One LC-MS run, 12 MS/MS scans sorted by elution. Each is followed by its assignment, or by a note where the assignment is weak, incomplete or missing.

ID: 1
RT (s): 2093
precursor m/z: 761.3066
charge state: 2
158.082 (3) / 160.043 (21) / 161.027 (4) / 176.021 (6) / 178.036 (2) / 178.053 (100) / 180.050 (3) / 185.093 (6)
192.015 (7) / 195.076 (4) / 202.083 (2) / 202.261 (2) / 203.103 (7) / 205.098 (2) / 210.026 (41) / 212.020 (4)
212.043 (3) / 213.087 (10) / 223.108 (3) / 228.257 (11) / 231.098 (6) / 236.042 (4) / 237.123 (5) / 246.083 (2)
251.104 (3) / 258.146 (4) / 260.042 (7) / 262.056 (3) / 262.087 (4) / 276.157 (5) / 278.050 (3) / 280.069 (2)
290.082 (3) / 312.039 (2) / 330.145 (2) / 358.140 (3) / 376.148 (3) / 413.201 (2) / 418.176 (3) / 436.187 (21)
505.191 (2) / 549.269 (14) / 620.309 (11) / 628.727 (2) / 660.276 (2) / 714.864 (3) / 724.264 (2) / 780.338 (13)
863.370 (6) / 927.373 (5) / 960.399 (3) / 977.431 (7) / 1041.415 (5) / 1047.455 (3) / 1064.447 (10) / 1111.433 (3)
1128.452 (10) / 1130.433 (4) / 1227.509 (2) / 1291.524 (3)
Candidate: ETYSNM[+15.9949]C[+57.0215]ALC[+57.0215]EK
Estimated probability: 0.99
Runners-up: -
Share of listed intensity explained: 32%
Cleavages seen: 9 of 11
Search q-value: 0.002
Assigned peaks:
- y2, 276.16
- y3, 436.19
- y4, 549.27
- y5, 620.31
- y6, 780.34
- y7, 927.37
- y8, 1041.42
- y9, 1128.45
- y10, 1291.52
- b2, 231.10
- y2-18, 258.15
- y3-18, 418.18
- y9-64, 1064.45
- y9-17, 1111.43
- y10-64, 1227.51
- b2-18, 213.09
- b3-18, 376.15
- b6-18, 724.26
- a2, 203.10
- int. C[+57.0215]ALC[+57.0215], 505.19

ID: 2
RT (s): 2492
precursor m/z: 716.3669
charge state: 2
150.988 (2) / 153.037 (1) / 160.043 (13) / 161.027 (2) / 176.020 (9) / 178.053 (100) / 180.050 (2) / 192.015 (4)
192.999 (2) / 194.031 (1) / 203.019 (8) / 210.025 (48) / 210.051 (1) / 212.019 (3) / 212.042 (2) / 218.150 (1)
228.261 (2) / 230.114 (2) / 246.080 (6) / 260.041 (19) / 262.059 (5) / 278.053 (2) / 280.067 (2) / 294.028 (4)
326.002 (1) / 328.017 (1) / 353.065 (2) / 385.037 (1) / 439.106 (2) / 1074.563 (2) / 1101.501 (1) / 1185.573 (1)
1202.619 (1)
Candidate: TQQSALH[+57.0215]YDIAK
Estimated probability: 0.30
Runners-up: TQQSALHYD[+57.0215]IAK (prob. 0.05)
Too few site-determining ions to place the modification firmly.
Assigned peaks (first sequence):
- y2, 218.15
- y9, 1074.56
- y10, 1202.62
- b2, 230.11
- b9, 1101.50

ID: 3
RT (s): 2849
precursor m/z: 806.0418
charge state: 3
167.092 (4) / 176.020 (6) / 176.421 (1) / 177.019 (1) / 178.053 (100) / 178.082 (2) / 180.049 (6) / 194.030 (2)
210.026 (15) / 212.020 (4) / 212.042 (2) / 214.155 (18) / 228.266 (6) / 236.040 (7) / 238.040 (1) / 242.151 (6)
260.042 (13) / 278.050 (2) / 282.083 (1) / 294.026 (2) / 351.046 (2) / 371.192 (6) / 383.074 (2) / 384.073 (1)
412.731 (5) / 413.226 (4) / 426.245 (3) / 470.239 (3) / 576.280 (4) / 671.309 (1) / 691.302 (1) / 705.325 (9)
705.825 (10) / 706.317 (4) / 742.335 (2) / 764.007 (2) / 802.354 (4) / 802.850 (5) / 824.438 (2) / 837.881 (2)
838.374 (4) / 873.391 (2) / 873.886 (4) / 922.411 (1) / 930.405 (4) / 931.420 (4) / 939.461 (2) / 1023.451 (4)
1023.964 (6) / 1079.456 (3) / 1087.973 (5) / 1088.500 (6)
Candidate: [+57.0215]-ALEWNAAHPEEDDGGQRPPGRG
Estimated probability: 0.35
Runners-up: -
Assigned peaks:
- y8, 824.44
- y8^2, 412.73
- y15^2, 802.35
- y16^2, 837.88
- y17^2, 873.39
- y18^2, 930.41
- y19^2, 1023.45
- y20^2, 1087.97
- b2, 242.15
- b3, 371.19
- b5, 671.31
- b6, 742.34
- y20-17^2, 1079.46
- a2, 214.16
- y15^2 isotope, 802.85
- y17^2 isotope, 873.89

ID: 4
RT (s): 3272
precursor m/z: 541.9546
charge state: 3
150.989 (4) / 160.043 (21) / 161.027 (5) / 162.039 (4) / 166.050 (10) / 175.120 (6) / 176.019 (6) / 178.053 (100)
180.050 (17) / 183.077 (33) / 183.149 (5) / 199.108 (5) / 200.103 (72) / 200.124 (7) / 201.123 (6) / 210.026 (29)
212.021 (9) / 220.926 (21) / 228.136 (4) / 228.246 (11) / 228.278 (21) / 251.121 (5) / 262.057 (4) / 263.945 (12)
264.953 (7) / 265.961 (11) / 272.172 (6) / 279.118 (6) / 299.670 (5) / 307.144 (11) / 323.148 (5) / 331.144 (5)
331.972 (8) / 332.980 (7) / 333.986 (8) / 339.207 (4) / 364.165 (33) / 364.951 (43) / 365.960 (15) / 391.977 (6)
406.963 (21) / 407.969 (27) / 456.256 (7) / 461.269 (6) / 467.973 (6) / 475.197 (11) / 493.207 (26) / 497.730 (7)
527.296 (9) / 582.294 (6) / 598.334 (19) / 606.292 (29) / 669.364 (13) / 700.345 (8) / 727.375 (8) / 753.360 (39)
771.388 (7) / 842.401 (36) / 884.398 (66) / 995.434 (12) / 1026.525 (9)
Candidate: [+57.0215]-RIEAAEDIAHNLSK
Estimated probability: 0.25
Runners-up: RIE[+57.0215]AAEDIAHNLSK (prob. 0.10)
Too few site-determining ions to place the modification firmly.
Assigned peaks (first sequence):
- y4, 461.27
- y6, 669.36
- b3, 456.26
- b4, 527.30
- b5, 598.33
- b5^2, 299.67
- b6, 727.38
- b7, 842.40
- b9, 1026.53
- b10^2, 582.29

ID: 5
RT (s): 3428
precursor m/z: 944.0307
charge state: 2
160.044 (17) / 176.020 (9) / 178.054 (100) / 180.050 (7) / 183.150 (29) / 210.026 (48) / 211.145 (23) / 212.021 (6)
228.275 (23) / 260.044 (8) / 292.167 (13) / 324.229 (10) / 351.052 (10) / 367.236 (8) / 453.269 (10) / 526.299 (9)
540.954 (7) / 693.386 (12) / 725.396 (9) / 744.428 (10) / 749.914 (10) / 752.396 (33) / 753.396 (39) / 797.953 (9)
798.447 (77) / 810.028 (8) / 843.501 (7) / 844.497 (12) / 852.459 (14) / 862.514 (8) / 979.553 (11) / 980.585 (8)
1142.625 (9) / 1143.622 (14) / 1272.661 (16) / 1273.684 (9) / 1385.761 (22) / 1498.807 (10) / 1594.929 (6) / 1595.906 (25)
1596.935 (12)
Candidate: YKPILEYKVPEHIEK with an M+1 precursor
Estimated probability: 0.75
Runners-up: -
Assigned peaks:
- y4, 526.30
- y6, 752.40
- y8, 979.55
- y9, 1142.63
- y13^2, 797.95
- b2, 292.17
- b6, 744.43
- y6 isotope, 753.40
- y13^2 isotope, 798.45
- y9 isotope, 1143.62

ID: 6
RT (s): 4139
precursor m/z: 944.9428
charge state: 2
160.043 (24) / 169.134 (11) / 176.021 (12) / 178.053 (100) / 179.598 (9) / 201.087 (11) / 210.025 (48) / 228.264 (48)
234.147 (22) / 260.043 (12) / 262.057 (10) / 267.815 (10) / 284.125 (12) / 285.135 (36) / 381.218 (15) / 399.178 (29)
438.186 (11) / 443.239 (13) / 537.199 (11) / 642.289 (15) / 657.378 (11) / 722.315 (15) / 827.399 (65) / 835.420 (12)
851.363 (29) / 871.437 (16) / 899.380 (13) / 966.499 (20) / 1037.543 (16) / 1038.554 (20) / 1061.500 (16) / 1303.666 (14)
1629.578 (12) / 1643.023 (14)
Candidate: FHNWHEPIPEGYFSK with an M+1 precursor
Estimated probability: 0.99
Runners-up: -
Share of listed intensity explained: 38%
Cleavages seen: 7 of 14
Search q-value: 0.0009
Assigned peaks:
- y2, 234.15
- y3, 381.22
- y7, 827.40
- y9, 1037.54
- b2, 285.14
- b3, 399.18
- b5, 722.32
- b6, 851.36
- b8, 1061.50
- int. PEG, 284.13
- y9 isotope, 1038.55

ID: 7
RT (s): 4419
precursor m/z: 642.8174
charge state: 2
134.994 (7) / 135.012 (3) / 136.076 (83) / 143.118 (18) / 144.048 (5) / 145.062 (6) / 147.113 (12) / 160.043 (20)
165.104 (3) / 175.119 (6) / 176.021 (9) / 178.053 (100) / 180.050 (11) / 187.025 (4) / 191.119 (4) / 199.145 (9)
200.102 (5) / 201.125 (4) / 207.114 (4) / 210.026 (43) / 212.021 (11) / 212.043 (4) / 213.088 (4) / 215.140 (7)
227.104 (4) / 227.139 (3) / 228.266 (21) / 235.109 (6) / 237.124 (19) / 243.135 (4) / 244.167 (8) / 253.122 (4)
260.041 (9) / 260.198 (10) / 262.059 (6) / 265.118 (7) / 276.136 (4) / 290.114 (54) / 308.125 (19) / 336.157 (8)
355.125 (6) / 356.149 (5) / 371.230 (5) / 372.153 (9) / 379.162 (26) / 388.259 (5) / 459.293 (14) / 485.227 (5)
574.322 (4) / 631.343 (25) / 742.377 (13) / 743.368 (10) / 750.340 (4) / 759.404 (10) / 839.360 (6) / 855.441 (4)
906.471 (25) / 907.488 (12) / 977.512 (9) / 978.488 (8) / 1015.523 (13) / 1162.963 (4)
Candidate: [+43.0058]-TYAFQGDAQLK
Estimated probability: 0.90
Runners-up: -
Share of listed intensity explained: 44%
Cleavages seen: 10 of 10
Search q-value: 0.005
Assigned peaks:
- y1, 147.11
- y2, 260.20
- y3, 388.26
- y4, 459.29
- y5, 574.32
- y6, 631.34
- y7, 759.40
- y8, 906.47
- y9, 977.51
- b1, 145.06
- b2, 308.13
- b3, 379.16
- y3-17, 371.23
- y7-17, 742.38
- b2-18, 290.11
- int. AQ, 200.10
- int. YA-28, 207.11
- int. YA, 235.11
- int. FQ, 276.14
- int. QGDA, 372.15
- imm(Y), 136.08

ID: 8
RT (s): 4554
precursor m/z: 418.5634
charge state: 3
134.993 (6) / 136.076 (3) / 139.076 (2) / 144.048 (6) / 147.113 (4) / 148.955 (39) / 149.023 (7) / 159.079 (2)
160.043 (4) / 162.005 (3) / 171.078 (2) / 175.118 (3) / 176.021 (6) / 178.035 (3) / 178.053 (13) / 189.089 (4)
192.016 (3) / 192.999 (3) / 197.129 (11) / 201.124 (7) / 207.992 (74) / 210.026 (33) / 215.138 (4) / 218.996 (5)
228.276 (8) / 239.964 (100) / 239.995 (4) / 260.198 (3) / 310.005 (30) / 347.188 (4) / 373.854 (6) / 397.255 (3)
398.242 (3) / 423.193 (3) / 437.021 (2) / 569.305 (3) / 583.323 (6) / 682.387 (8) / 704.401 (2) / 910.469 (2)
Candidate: ELTDLVE[+57.0215]HLK
Estimated probability: 0.30
Runners-up: ELTDLVEH[+57.0215]LK (prob. 0.10)
Too few site-determining ions to place the modification firmly.
Assigned peaks (first sequence):
- y1, 147.11
- y2, 260.20
- y3, 397.26
- y4, 583.32
- y5, 682.39
- y6^2, 398.24
- a2, 215.14

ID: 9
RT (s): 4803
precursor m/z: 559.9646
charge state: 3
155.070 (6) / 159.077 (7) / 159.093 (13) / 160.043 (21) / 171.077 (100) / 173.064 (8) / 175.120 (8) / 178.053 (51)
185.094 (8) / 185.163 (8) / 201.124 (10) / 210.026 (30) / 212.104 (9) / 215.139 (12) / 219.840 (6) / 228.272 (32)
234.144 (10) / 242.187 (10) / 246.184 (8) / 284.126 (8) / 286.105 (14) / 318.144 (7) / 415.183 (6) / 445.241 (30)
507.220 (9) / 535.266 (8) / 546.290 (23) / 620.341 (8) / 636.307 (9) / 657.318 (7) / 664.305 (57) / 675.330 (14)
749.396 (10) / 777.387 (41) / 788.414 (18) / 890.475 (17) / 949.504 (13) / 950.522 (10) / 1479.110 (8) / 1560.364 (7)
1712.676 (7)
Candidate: [+57.0215]-SRSFEILLETPNSK
Estimated probability: 0.65
Runners-up: -
Assigned peaks:
- y2, 234.14
- y4, 445.24
- y5, 546.29
- y6, 675.33
- y7, 788.41
- b4, 535.27
- b5, 664.31
- b6, 777.39
- b7, 890.48
- y6-18, 657.32
- a5, 636.31
- a6, 749.40

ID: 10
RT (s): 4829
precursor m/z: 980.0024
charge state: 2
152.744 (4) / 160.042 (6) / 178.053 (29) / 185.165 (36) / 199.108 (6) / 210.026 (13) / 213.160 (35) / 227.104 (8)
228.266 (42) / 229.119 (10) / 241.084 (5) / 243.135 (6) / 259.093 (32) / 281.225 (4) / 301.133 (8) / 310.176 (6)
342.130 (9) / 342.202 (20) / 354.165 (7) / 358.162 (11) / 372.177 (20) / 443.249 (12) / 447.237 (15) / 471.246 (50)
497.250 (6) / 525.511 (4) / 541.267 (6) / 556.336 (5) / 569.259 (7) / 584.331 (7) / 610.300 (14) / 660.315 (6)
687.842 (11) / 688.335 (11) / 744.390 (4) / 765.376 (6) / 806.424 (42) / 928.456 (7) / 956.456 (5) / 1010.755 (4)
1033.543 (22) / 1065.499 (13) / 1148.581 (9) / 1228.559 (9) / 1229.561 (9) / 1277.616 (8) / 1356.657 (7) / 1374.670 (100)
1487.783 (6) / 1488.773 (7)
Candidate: LVEELPEDGGLPVYHYK with an M+1 precursor
Estimated probability: 0.99
Runners-up: -
Share of listed intensity explained: 74%
Cleavages seen: 11 of 16
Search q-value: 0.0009
Assigned peaks:
- y2, 310.18
- y3, 447.24
- y4, 610.30
- y6, 806.42
- y9, 1033.54
- y10, 1148.58
- y11, 1277.62
- y12, 1374.67
- y12^2, 687.84
- y13^2, 744.39
- b2, 213.16
- b3, 342.20
- b4, 471.25
- b5, 584.33
- y12-18, 1356.66
- a2, 185.17
- a4, 443.25
- a5, 556.34
- int. PE-28, 199.11
- int. PE, 227.10
- int. VE, 229.12
- int. EE-18, 241.08
- int. EL, 243.14
- int. EE, 259.09
- int. YH, 301.13
- int. PED, 342.13
- int. EEL-18, 354.17
- int. VEE, 358.16
- int. EEL, 372.18
- int. PVYH, 497.25
- int. PEDGGL, 569.26
- int. PVYHY, 660.32

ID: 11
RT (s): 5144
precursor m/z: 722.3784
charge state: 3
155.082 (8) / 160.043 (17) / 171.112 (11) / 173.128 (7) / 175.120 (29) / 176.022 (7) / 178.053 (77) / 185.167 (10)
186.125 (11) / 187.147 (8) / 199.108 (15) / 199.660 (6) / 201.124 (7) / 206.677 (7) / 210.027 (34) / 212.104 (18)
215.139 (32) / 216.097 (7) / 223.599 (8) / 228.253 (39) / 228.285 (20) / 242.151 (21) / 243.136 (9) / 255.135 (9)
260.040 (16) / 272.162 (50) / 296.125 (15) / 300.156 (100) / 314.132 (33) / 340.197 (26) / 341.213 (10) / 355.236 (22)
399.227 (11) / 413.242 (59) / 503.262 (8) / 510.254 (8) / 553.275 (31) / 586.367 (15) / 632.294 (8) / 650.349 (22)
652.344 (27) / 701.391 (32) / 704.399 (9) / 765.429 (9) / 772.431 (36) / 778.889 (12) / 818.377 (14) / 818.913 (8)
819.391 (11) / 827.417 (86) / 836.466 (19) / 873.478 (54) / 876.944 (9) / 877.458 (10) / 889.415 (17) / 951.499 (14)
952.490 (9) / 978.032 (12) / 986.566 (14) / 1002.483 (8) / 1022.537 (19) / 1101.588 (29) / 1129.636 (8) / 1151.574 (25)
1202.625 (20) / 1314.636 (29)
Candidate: [+57.0215]-LELVPGGKYEADALVTYNR
Estimated probability: 0.85
Runners-up: -
Share of listed intensity explained: 43%
Cleavages seen: 14 of 18
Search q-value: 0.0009
Assigned peaks:
- y1, 175.12
- y4, 553.28
- y5, 652.34
- y6, 765.43
- y7, 836.47
- y8, 951.50
- y9, 1022.54
- y10, 1151.57
- y11, 1314.64
- y14^2, 778.89
- y15^2, 827.42
- y16^2, 876.94
- b1, 171.11
- b2, 300.16
- b3, 413.24
- a2, 272.16
- int. PGG, 212.10
- int. PGGK, 340.20
- int. DALV, 399.23
- int. PGGKY, 503.26

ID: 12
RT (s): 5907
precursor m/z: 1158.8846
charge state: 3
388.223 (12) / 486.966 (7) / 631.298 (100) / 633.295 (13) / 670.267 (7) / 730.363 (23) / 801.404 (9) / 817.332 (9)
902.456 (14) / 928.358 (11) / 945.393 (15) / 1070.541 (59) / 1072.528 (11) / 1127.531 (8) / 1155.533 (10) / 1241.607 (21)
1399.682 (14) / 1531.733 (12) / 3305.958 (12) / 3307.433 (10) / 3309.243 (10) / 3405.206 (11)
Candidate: SSEAAENQQPLTVSLVGC[+57.0215]AMSAGNPATAVPQC[+57.0215]AR with an M+2 precursor
Estimated probability: 0.90
Runners-up: -
Share of listed intensity explained: 74%
Cleavages seen: 10 of 33
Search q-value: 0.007
Assigned peaks:
- y5, 631.30
- y6, 730.36
- y7, 801.40
- y8, 902.46
- y10, 1070.54
- y12, 1241.61
- y14, 1399.68
- b8, 817.33
- b9, 945.39
- b11, 1155.53
- b9-17, 928.36
- a11, 1127.53

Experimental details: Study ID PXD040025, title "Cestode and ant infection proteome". The sample comes from Temnothorax nylanderi. Enzyme: trypsin. Instrument: Q Exactive HF; fragmentation: HCD.